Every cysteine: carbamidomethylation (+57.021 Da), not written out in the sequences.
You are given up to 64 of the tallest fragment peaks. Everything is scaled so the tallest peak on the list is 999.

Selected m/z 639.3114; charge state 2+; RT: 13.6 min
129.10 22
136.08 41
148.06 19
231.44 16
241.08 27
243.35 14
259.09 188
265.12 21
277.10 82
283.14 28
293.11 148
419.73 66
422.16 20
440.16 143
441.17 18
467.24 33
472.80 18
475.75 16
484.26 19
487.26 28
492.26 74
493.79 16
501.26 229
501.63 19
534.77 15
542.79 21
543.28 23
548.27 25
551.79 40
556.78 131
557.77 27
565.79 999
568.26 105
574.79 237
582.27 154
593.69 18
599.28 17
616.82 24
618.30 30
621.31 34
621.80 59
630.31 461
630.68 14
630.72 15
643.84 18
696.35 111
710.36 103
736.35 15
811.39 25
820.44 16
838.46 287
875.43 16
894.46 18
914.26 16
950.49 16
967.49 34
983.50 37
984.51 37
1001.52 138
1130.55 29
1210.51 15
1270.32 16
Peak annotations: 136.08 (immonium Y); 148.06 (y1); 259.09 (y2-H2O); 265.12 (YE-CO internal); 277.10 (y2); 283.14 (a2); 293.11 (YE internal); 419.73 (b6^2); 422.16 (y3-H2O); 440.16 (y3); 467.24 (b3); 492.26 (b7-H2O^2); 501.26 (b7^2); 556.78 (b8-H2O^2); 565.79 (b8^2); 568.26 (y4); 582.27 (b4); 630.31 (precursor-H2O^2); 696.35 (y5); 710.36 (b5); 811.39 (y6); 820.44 (b6-H2O); 838.46 (b6); 967.49 (y7); 983.50 (b7-H2O); 984.51 (b7-NH3); 1001.52 (b7)
Suggested sequence: FYRDKKYEE
Posterior probability: 99%
PTMs: none | Calculated mass: 1276.6088 Da | Bonds covered: 7 of 8 | Measured neutral mass: 1276.608 Da

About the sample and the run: Experimental condition: run type: standard. Fragmented using HCD. Origin: chemical peptide synthesis.